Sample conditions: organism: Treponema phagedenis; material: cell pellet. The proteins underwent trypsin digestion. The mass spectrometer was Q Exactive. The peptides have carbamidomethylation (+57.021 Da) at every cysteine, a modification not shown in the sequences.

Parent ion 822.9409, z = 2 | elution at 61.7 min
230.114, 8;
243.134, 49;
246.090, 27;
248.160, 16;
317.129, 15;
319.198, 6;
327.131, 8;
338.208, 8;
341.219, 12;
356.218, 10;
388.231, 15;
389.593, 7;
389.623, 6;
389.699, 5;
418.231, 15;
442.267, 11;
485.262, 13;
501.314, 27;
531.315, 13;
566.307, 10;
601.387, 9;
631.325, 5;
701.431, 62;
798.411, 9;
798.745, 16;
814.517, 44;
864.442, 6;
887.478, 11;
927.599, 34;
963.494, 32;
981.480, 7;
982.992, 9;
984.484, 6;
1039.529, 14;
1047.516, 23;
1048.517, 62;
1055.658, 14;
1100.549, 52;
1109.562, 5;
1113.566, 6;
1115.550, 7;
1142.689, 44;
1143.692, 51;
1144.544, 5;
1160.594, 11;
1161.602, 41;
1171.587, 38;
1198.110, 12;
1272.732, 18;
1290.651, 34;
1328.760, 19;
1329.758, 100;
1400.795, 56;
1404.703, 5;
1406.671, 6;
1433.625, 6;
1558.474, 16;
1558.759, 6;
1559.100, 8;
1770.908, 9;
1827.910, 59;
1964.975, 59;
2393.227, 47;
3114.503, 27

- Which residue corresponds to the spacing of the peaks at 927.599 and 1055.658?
  The gap comes to 128.059. The residue that fits is glutamine (Q), residue mass 128.059.

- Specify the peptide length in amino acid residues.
  The peptide is 15 residues long.

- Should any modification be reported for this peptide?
  Negative.

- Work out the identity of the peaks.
  388.231 y(3), 501.314 y(4), 701.431 y(6), 814.517 y(7), 927.599 y(8), 1055.658 y(9), 1142.689 y(10), 1328.760 y(12), 246.090 b(2), 317.129 b(3), 442.267 internal SQLI, 1143.692 y(10)+i

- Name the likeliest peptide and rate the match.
  NMAGESQLITVIVNR (99%)
Another precursor seems to contribute: ELIEICEQVLAAEK [z=2] - 243.134 b(2), 356.218 b(3), 418.231 y(4), 485.262 b(4), 531.315 y(5), 887.478 y(8), 1047.516 y(9), 1160.594 y(10)